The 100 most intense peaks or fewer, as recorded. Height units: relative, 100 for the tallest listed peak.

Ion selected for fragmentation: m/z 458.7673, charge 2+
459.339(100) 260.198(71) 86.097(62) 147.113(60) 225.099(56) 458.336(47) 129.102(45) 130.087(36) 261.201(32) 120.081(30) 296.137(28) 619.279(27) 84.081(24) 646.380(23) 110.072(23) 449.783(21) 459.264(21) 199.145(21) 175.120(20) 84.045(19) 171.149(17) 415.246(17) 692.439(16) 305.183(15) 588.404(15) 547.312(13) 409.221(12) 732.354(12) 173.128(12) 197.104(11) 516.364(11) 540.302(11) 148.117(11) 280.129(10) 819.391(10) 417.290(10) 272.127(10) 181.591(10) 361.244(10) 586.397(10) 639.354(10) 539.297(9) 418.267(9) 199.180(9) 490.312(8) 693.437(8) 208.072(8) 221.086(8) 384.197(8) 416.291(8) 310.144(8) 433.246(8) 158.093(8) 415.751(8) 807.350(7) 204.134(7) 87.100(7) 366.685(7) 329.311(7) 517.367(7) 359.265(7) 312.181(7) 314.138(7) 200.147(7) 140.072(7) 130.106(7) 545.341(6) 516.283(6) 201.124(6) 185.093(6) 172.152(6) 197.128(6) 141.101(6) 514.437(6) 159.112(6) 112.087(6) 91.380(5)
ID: SHAIFTIK - confident
Molecular formula: C43H69N11O11; Intensity explained: 43%; Cleavages seen: 7 of 7; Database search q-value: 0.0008; Protein match: Kinesin-like protein KIF16B (KIF16B, Q96L93); Protein's organism: Homo sapiens; Order not fixed by the main ion series: none
Matched peaks:
y2+	260.20
imm L/I	86.10
y1+	147.11
b2+	225.10
y1-H2O+	129.10
y1-NH3+	130.09
imm F	120.08
b3+	296.14
imm K-NH3	84.08
imm H	110.07
y7++	415.25
y6+	692.44
b4+	409.22
a2+	197.10
y1+ isotope	148.12
y3+	361.24
y6+ isotope	693.44
internal AIFT	433.25
y7++ isotope	415.75
imm L/I isotope	87.10
y1-H2O+ isotope	130.11

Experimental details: The sample derives from Homo sapiens. CRTC2 pull-down with Dynabeads from irradiated cells; reduction, alkylation, overnight trypsin digestion; EASY-nLC 1200 C18 nano-LC, 130 min gradient; Orbitrap Eclipse, data-dependent acquisition, MS1 60,000 and MS2 15,000 resolution. The sample: strain: HCCLM3; material: cells; treatment: ionizing irradiation; extract: CRTC2 pull-down, tryptic digest. The protein sample was treated with trypsin for digestion. Instrument: Orbitrap Eclipse; fragmentation: HCD.